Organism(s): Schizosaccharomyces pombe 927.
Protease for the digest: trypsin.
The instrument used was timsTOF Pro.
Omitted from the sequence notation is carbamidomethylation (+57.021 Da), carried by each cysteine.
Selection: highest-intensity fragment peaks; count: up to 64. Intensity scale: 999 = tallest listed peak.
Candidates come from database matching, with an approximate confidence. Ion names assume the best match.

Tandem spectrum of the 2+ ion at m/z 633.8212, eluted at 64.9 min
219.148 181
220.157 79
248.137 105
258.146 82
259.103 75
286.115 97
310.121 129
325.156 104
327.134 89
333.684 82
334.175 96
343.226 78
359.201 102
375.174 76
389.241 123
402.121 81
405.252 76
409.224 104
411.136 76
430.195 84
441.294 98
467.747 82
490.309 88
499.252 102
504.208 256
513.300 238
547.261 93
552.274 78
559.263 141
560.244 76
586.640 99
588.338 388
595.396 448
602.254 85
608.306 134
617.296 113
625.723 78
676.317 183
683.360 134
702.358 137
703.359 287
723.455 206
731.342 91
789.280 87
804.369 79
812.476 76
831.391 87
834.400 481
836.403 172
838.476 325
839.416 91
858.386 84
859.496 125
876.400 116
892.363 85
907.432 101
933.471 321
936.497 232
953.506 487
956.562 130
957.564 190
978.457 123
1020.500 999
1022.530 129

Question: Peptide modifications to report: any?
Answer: The answer is no.

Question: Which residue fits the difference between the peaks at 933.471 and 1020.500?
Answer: Subtraction gives 87.029, which matches the residue mass of serine (S) (87.032).

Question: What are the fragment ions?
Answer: 389.241 is y3 | 588.338 is y5 | 703.359 is y6 | 834.400 is y7 | 933.471 is y8 | 1020.500 is y9 | 334.175 is b3 | 258.146 is y2-H2O | 219.148 is a2

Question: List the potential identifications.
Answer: FVSVMDAQLEK (very high)

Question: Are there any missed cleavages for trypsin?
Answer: There are none.

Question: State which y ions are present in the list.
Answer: y3, y5, y6, y7, y8 and y9.

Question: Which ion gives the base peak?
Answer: m/z 1020.500 is labelled y9, which refers to the last 9 residues (SVMDAQLEK), charge 1+.